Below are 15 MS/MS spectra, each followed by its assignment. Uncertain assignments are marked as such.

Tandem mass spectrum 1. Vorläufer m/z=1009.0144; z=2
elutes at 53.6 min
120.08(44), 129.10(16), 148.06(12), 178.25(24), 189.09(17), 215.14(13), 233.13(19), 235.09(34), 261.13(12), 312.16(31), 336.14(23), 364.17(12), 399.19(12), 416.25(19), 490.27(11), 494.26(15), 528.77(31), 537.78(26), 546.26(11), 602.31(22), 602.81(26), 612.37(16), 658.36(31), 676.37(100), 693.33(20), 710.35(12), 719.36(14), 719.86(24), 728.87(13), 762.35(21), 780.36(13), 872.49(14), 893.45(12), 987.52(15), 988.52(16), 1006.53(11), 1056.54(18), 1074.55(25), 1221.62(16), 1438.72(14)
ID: M[Oxidation]LKTSVPVDSFFSLLTSE
Estimated probability: 99%
Competing matches: none in contention
Precursor error: +0.8 ppm | Backbone bonds with an ion: 10 of 17 | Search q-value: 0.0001 | Taxon: Homo sapiens
Assigned peaks: 120.08 immonium F, 148.06 y1, 189.09 internal TS, 215.14 internal LT, 233.13 a2, 235.09 y2, 261.13 b2, 312.16 internal PVD, 336.14 y3, 399.19 internal PVDS, 416.25 internal KTSV, 490.27 b4, 494.26 b9++, 528.77 b10-H2O++, 537.78 b10++, 546.26 internal PVDSF, 602.31 b11-H2O++, 602.81 b11-H2O++ isotope, 612.37 b6-CH4SO, 658.36 b6-H2O, 676.37 b6, 693.33 internal PVDSFF, 719.36 b13-H2O++, 719.86 b13-H2O++ isotope, 872.49 b8, 987.52 b9, 988.52 b9 isotope, 1056.54 b10-H2O, 1074.55 b10, 1221.62 b11

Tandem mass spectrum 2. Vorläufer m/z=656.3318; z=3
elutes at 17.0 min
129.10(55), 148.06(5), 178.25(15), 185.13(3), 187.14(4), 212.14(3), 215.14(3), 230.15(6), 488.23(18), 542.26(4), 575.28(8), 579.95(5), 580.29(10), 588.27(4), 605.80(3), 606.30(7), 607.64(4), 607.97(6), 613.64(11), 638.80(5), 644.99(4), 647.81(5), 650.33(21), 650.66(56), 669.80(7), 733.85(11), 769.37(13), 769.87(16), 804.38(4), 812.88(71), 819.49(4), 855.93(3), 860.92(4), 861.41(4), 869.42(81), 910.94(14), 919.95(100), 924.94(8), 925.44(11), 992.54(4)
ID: KTISAKYAEERDRAEAE
Estimated probability: 99%
Competing matches: none in contention
Precursor error: -1.0 ppm | Backbone bonds with an ion: 10 of 16 | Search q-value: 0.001 | Taxon: Homo sapiens
Assigned peaks: 148.06 y1, 187.14 internal TI-CO, 212.14 b2-H2O, 215.14 internal TI, 230.15 b2, 488.23 y8++, 542.26 y14+++, 575.28 y5, 579.95 y15+++, 580.29 y15+++ isotope, 588.27 y10++, 613.64 y16+++, 650.33 precursor-H2O+++, 650.66 precursor-NH3+++, 669.80 y11++, 733.85 y12++, 769.37 y13++, 769.87 y13++ isotope, 804.38 y14-NH3++, 812.88 y14++, 860.92 y15-NH3++, 861.41 y15-NH3++ isotope, 869.42 y15++, 910.94 y16-H2O++, 919.95 y16++, 992.54 b9

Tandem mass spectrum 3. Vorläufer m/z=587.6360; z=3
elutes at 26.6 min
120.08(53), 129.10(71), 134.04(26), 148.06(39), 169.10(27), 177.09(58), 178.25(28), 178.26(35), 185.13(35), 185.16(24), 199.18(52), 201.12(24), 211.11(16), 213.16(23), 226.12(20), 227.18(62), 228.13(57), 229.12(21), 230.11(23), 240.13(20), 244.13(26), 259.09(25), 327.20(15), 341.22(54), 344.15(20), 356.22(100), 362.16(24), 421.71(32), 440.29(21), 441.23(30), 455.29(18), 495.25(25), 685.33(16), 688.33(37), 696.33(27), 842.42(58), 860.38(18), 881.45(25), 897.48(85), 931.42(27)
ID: QQEGPVGPAPSRPALQE
Estimated probability: 60%
Competing matches: none in contention
Assigned peaks: 148.06 y1, 259.09 y2-NH3, 696.33 b7, 897.48 y8

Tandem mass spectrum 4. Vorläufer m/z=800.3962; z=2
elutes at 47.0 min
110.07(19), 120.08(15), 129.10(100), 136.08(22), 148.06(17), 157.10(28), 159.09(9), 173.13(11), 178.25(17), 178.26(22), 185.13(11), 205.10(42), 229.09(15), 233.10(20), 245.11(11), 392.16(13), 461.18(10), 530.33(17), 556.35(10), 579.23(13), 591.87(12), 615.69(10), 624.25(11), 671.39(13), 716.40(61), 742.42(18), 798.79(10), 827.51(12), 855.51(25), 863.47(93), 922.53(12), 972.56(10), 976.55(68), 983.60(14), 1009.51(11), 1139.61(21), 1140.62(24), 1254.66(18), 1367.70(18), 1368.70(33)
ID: TMNNYLFGERLLE
Estimated probability: 99%
Competing matches: none in contention
Precursor error: +1.0 ppm | Backbone bonds with an ion: 7 of 12 | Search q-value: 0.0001 | Taxon: Homo sapiens
Assigned peaks: 120.08 immonium F, 136.08 immonium Y, 148.06 y1, 205.10 a2, 229.09 internal NN, 233.10 b2, 392.16 internal NNY, 461.18 b4, 530.33 y4, 624.25 b5, 716.40 y6, 863.47 y7, 976.55 y8, 1139.61 y9, 1140.62 y9 isotope, 1367.70 y11

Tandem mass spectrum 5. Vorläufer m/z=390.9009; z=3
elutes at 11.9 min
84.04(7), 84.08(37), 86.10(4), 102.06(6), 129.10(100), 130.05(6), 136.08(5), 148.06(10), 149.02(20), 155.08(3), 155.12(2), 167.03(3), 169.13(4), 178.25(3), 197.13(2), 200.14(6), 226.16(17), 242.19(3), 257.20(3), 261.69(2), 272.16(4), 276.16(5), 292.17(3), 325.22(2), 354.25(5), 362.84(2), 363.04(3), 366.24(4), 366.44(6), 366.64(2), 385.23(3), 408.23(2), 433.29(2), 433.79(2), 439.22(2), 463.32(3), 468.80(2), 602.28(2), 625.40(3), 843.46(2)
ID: KAKLKYYKE
Estimated probability: 90%
Competing matches: none in contention
Precursor error: +0.0 ppm | Backbone bonds with an ion: 6 of 8 | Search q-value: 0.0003 | Taxon: Homo sapiens
Assigned peaks: 84.04 immonium E-H2O, 84.08 immonium K-NH3, 86.10 immonium L/I, 102.06 immonium E, 130.05 y1-H2O, 136.08 immonium Y, 148.06 y1, 200.14 b2, 276.16 y2, 385.23 precursor-NH3+++, 439.22 y3, 602.28 y4, 843.46 y6

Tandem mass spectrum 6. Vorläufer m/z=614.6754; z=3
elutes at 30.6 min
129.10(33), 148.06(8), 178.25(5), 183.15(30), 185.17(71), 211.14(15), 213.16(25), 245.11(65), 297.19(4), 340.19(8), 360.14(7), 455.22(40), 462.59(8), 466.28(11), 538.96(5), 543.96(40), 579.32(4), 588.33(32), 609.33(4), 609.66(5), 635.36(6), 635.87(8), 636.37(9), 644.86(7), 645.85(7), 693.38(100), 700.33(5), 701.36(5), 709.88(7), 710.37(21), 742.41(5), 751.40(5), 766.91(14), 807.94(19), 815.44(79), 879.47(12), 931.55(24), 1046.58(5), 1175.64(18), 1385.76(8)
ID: IVPIEDPAKHRILDPE
Estimated probability: 99%
Competing matches: none in contention
Precursor error: -0.2 ppm | Backbone bonds with an ion: 10 of 15 | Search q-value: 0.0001 | Taxon: Homo sapiens
Assigned peaks: 148.06 y1, 183.15 internal PI-CO, 185.17 a2, 211.14 internal PI, 213.16 b2, 245.11 y2, 297.19 internal PAK, 340.19 internal PIE, 360.14 y3, 455.22 y4-H2O, 543.96 y14+++, 579.32 y10-H2O++, 588.33 y10++, 645.85 y11++, 701.36 y12-H2O++, 710.37 y12++, 742.41 y6, 766.91 y13++, 815.44 y14++, 879.47 y7

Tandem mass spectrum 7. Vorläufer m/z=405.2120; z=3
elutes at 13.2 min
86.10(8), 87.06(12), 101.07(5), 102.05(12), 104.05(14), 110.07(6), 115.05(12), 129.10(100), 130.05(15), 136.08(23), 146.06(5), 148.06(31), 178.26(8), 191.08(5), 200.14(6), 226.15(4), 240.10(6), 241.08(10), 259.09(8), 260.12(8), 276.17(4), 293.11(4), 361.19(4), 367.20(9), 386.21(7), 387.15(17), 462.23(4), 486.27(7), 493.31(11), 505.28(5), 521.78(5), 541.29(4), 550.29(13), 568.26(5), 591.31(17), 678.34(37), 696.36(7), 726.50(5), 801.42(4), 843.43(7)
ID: GGGAKFKKYEE
Estimated probability: 99%
Competing matches: none in contention
Precursor error: +0.2 ppm | Backbone bonds with an ion: 8 of 10 | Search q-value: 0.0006 | Taxon: Homo sapiens
Assigned peaks: 87.06 a2, 102.05 immonium E, 115.05 b2, 130.05 y1-H2O, 136.08 immonium Y, 148.06 y1, 259.09 y2-H2O, 367.20 y9+++, 386.21 y10+++, 486.27 y7++, 521.78 y8++, 541.29 y9-H2O++, 550.29 y9++, 568.26 y4, 678.34 y5-H2O, 696.36 y5, 843.43 y6

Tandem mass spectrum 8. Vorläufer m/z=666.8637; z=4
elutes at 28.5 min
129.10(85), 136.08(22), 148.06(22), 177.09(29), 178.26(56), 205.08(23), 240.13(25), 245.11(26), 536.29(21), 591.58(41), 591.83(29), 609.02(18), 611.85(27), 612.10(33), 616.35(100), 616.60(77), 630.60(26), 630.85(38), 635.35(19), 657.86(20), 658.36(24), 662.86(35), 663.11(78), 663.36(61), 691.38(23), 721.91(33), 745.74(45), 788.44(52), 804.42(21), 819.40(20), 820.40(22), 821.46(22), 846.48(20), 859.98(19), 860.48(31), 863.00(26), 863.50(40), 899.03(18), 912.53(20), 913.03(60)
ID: KNRAGSSRQSIQKYIKSHYKVGE
Estimated probability: 60%
Competing matches: none in contention
Assigned peaks: 136.08 immonium Y, 148.06 y1, 205.08 y2, 788.44 y13-NH3++, 819.40 y7

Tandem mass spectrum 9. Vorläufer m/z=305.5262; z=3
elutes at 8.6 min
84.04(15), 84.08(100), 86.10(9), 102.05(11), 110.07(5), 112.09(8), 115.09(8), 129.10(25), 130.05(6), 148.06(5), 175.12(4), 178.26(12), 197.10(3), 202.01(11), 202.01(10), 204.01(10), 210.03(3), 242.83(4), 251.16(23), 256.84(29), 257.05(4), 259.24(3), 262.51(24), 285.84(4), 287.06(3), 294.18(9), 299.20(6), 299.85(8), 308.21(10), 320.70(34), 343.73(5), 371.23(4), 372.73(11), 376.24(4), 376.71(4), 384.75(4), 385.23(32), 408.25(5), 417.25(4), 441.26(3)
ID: KGRRIRE
Estimated probability: 75%
Competing matches: none in contention
Assigned peaks: 84.04 immonium E-H2O, 84.08 immonium K-NH3, 86.10 immonium L/I, 102.05 immonium E, 112.09 immonium R-NH3, 130.05 y1-H2O, 148.06 y1, 299.85 precursor-NH3+++, 385.23 y6-NH3++, 417.25 y3

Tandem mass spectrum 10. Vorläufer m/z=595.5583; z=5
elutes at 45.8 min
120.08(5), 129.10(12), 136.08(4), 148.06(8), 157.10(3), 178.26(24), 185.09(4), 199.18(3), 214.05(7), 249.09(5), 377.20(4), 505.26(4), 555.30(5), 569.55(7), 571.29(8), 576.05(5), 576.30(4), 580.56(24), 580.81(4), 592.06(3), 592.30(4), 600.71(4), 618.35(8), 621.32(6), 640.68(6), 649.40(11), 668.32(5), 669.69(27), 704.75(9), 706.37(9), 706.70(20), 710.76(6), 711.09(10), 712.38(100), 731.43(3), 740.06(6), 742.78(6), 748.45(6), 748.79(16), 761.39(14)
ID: RLLRKKLAKKGIDYDFPSLILQKTE
Estimated probability: 90%
Competing matches: none in contention
Precursor error: +0.4 ppm | Backbone bonds with an ion: 7 of 24 | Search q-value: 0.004 | Taxon: Homo sapiens
Assigned peaks: 120.08 immonium F, 136.08 immonium Y, 148.06 y1, 377.20 y3, 505.26 y4, 618.35 y5, 649.40 b16+++, 710.76 b18+++, 711.09 b18+++ isotope, 731.43 y6, 748.45 b19+++

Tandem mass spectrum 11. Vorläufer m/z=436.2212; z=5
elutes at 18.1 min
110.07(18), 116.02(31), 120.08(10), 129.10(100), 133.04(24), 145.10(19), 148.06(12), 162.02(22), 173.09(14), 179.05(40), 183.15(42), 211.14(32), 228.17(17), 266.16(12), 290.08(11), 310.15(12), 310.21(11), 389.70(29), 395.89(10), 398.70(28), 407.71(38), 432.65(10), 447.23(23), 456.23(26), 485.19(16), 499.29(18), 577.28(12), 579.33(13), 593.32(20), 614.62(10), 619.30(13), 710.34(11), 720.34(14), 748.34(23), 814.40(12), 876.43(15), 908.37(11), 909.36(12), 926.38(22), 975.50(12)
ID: ATHKTSTSPIVKSFNRNEC[Carbamidomethyl]
Estimated probability: 90%
Competing matches: none in contention
Precursor error: +0.1 ppm | Backbone bonds with an ion: 7 of 18 | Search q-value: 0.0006
Assigned peaks: 110.07 immonium H, 120.08 immonium F, 133.04 immonium C(cam), 145.10 a2, 173.09 b2, 179.05 y1, 290.08 y2-H2O, 310.15 b3, 310.21 internal PIV, 398.70 b8-H2O++, 407.71 b8++, 447.23 b9-H2O++, 456.23 b9++, 577.28 y9++, 814.40 b8, 908.37 y7-H2O, 909.36 y7-NH3, 926.38 y7

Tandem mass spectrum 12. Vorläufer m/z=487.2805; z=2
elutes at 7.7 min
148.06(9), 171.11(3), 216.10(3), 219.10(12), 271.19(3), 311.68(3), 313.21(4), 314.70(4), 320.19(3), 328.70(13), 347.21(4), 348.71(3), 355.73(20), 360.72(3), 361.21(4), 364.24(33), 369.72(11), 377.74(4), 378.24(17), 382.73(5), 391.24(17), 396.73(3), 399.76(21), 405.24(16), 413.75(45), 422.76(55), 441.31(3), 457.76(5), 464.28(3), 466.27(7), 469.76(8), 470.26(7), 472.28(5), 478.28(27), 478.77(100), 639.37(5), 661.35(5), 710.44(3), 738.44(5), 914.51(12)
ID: RRKSQVAE
Estimated probability: 99%
Competing matches: none in contention
Precursor error: -0.0 ppm | Backbone bonds with an ion: 5 of 7 | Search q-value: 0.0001 | Taxon: Homo sapiens
Assigned peaks: 148.06 y1, 171.11 internal VA, 216.10 internal SQ, 219.10 y2, 313.21 b2, 320.19 b5-NH3++, 328.70 b5++, 369.72 b6-NH3++, 378.24 b6++, 405.24 b7-NH3++, 413.75 b7++, 441.31 b3, 478.28 precursor-H2O++, 478.77 precursor-NH3++, 639.37 b5-NH3, 661.35 y6, 738.44 b6-NH3

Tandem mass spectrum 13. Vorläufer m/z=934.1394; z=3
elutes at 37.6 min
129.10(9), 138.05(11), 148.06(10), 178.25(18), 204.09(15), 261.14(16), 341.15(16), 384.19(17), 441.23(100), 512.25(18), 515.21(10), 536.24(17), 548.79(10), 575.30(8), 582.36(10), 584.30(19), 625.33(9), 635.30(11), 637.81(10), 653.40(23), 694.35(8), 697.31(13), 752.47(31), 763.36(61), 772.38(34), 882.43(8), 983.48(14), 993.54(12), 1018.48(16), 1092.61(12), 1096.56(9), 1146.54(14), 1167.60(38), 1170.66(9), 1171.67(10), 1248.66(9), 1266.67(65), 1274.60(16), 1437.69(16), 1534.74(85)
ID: SSPNEPKAATLAVPPPEDVQPSAQQLE
Estimated probability: 90%
Competing matches: none in contention
Precursor error: +1.3 ppm | Backbone bonds with an ion: 10 of 26 | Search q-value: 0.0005 | Taxon: Homo sapiens
Assigned peaks: 148.06 y1, 261.14 y2, 341.15 internal PNE, 384.19 internal QPSA, 512.25 internal PSAQQ, 515.21 b5, 536.24 internal PPPED, 548.79 b11++, 575.30 b12-H2O++, 582.36 internal PKAATL, 584.30 b12++, 625.33 b13-NH3++, 635.30 internal PPPEDV, 772.38 y7, 882.43 b9, 983.48 b10, 1096.56 b11, 1167.60 b12, 1248.66 b13-H2O, 1266.67 b13, 1437.69 y13, 1534.74 y14

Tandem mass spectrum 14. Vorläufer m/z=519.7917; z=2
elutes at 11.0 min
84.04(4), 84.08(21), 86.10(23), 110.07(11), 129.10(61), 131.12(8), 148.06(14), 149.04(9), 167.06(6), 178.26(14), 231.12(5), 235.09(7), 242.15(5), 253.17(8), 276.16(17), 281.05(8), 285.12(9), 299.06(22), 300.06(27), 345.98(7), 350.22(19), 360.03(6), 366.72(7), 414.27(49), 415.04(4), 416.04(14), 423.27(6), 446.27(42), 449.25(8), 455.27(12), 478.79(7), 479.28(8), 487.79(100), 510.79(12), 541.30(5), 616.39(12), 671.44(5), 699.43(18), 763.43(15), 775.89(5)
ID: IRKFAM[Oxidation]KE
Estimated probability: 90%
Competing matches: none in contention
Precursor error: -0.3 ppm | Backbone bonds with an ion: 3 of 7 | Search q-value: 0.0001 | Taxon: Homo sapiens
Assigned peaks: 84.04 immonium E-H2O, 84.08 immonium K-NH3, 86.10 immonium L/I, 148.06 y1, 253.17 b2-NH3, 276.16 y2, 446.27 b7++, 487.79 precursor-CH4SO++, 510.79 precursor-H2O++, 616.39 b5, 699.43 b6-CH4SO, 763.43 b6

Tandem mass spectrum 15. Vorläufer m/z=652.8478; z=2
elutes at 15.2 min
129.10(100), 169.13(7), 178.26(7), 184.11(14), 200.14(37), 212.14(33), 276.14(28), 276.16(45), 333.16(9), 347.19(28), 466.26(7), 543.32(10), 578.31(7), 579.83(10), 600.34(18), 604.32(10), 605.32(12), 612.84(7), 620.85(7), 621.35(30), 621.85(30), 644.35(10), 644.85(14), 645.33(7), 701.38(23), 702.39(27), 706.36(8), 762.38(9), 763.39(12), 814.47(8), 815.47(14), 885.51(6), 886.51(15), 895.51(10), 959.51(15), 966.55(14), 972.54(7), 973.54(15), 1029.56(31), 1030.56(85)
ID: M[Oxidation]KGSAITGPVAKE
Estimated probability: 99%
Competing matches: none in contention
Precursor error: +0.4 ppm | Backbone bonds with an ion: 9 of 12 | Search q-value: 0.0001 | Taxon: Homo sapiens
Assigned peaks: 212.14 b2-CH4SO, 276.14 b2, 276.16 y2, 333.16 b3, 347.19 y3, 543.32 y5, 600.34 y6, 604.32 b6, 620.85 precursor-CH4SO++, 701.38 y7, 762.38 b8, 814.47 y8, 885.51 y9, 972.54 y10

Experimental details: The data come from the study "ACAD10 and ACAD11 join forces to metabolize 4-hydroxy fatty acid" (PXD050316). Derived from Homo sapiens. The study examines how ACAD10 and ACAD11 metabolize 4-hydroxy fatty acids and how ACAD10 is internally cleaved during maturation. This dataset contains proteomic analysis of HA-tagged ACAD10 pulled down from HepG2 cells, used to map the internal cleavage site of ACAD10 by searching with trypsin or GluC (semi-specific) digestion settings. Sample conditions: material: cell lysate affinity pull-down; extract: anti-HA pull-down. Protein digestion was performed with Glu-C. Mass spectrometer: Orbitrap Fusion Lumos. Fragmentation method: HCD.